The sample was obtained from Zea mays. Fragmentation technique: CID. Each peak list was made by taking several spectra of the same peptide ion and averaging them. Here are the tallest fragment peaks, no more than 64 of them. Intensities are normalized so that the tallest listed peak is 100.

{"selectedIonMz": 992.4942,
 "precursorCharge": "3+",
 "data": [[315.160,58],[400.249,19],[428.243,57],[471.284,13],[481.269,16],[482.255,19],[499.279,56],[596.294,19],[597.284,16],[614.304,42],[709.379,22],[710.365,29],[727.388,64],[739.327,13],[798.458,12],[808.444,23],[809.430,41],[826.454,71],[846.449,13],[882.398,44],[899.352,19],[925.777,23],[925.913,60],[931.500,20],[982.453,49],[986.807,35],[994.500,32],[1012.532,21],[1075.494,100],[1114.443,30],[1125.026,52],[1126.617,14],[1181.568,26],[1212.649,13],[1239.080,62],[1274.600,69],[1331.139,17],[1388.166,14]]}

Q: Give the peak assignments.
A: 739.327 is y6+, 899.352 is y7+ +C[Carbamidomethyl], 1114.443 is y9+ +SQ, 882.398 is y16++, 925.913 is y17++ +S, 982.453 is y18++ +L, 1075.494 is y19++ +W, 1125.026 is y20++ +V, 1181.568 is y21++ +L, 1239.080 is y22++ +D, 1274.600 is y23++ +A, 1331.139 is y24++ +L, 1388.166 is y25++ +N, 925.777 is y25+++, 315.160 is b3+ +SLN, 428.243 is b4+ +L, 499.279 is b5+ +A, 614.304 is b6+ +D, 727.388 is b7+ +L, 826.454 is b8+ +V, 1012.532 is b9+ +W, 1212.649 is b11+ +LS, 846.449 is b16++, 931.500 is b18++ +GI, 481.269 is b5-H2O+, 482.255 is b5-NH3+, 596.294 is b6-H2O+, 597.284 is b6-NH3+, 709.379 is b7-H2O+, 710.365 is b7-NH3+, 808.444 is b8-H2O+, 809.430 is b8-NH3+, 400.249 is a4+, 471.284 is a5+, 798.458 is a8+, 986.807 is parent-NH3+++

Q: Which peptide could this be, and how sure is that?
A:
#1 SLNLADLVWLSGAHTIGISQC[Carbamidomethyl]NSFSER (confidence 99%)